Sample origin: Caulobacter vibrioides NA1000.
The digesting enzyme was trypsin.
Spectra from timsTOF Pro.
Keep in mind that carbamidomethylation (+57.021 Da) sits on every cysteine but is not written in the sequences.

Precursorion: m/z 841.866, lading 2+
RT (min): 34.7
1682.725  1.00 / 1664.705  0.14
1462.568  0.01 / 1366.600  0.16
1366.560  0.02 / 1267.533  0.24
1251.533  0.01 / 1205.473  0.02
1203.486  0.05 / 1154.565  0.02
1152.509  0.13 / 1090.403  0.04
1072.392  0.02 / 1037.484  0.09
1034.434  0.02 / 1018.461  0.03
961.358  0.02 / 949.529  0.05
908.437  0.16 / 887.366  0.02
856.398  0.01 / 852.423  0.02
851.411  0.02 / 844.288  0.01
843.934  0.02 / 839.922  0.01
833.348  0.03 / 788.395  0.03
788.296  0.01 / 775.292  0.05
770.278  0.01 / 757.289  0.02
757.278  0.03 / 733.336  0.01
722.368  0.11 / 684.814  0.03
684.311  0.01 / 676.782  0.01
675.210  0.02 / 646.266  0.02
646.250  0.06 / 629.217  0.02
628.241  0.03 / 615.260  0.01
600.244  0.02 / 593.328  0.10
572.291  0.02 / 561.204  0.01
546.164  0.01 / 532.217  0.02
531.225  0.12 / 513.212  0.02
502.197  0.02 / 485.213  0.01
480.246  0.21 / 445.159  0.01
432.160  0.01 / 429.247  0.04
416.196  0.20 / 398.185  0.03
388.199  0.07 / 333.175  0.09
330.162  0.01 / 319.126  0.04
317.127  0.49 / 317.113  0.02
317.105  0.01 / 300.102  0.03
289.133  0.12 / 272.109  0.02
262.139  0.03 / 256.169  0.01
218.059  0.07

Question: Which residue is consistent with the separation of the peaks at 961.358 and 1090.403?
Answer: Spacing 129.045 -> glutamate (E), residue mass 129.043.

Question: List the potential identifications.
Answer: CGVVDDEGEEIFADK
Probability correct: 0.99

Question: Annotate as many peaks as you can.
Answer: 1682.725 is parent, 317.127 is b3, 1267.533 is y11, 480.246 is y4, 416.196 is b4, 1366.600 is y12, 908.437 is y8, 1152.509 is y10, 289.133 is a3, 531.225 is b5, 722.368 is y6, 593.328 is y5, 1037.484 is y9, 333.175 is y3, 218.059 is b2, 388.199 is a4, 646.250 is b6, 775.292 is b7, 1203.486 is b11, 1090.403 is b10, 628.241 is b6-H2O, 833.348 is parent-NH3 2+, 757.278 is b7-H2O, 262.139 is y2, 398.185 is b4-H2O, 961.358 is b9, 851.411 is y7, 1072.392 is b10-H2O, 513.212 is b5-H2O, 733.336 is y13 2+, 445.159 is int. EGEE

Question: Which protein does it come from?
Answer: Phosphomannomutase/phosphoglucomutase (CCNA_02347, A0A0H3CAF5), residues 265 to 279.